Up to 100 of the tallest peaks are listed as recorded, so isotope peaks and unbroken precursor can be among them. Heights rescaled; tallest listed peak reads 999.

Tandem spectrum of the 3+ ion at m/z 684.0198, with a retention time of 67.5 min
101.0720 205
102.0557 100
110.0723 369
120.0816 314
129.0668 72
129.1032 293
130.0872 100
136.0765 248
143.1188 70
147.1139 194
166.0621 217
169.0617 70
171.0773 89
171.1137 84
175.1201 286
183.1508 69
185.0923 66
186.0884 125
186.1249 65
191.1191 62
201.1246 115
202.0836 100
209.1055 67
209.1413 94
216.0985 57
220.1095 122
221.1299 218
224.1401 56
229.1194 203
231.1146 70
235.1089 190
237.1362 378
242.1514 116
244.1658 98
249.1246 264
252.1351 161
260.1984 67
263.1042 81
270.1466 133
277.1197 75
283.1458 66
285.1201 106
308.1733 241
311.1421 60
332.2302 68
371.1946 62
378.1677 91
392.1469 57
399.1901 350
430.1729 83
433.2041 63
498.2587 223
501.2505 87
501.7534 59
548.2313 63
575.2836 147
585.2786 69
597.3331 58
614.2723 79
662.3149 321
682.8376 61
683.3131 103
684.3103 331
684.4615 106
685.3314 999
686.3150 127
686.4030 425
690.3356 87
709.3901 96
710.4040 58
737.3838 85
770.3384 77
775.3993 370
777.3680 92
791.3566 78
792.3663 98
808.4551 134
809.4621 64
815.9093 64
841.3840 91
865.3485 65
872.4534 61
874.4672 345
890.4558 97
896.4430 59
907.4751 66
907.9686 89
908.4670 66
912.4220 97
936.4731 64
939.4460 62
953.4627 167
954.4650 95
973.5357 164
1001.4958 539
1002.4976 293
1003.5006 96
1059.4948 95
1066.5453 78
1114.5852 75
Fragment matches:
y1 +R	175.1201
y3 +EE	433.2041
y4 +D	548.2313
y6 +KD	791.3566
y8 +PI	1001.4958
y8(2+)	501.2505
y9 +I	1114.5852
y17(2+)	907.4751
b2 +VH	237.1362
b3 +A	308.1733
b8	737.3838
b10 +AQ	936.4731
a2	209.1413
a8	709.3901
internal-ALG	242.1514
immonium Q	101.0720
immonium E	102.0557
immonium H	110.0723
y8(2+) isotope	501.7534
y17(2+) isotope	907.9686
y17(2+) 2nd isotope	908.4670
y8 isotope	1002.4976
y8 2nd isotope	1003.5006
Top candidate: VHALGGMAAQIPIKDDEER, probability 0.99
Modifications: none | Calculated monoisotopic mass: 2049.0313 Da | Share of listed intensity explained: 25% | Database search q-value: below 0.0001 | Protein: Malate synthase (MLS1, Q5APD2) | Location: 332-350 | Protein's organism: Candida albicans

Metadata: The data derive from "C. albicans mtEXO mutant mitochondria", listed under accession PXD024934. The sample was obtained from Candida albicans. Experimental condition: material: isolated mitochondria; extract: FASP trypsin digest. Protein cleavage by trypsin. Precursors were fragmented using HCD; instrument: LTQ Orbitrap Elite.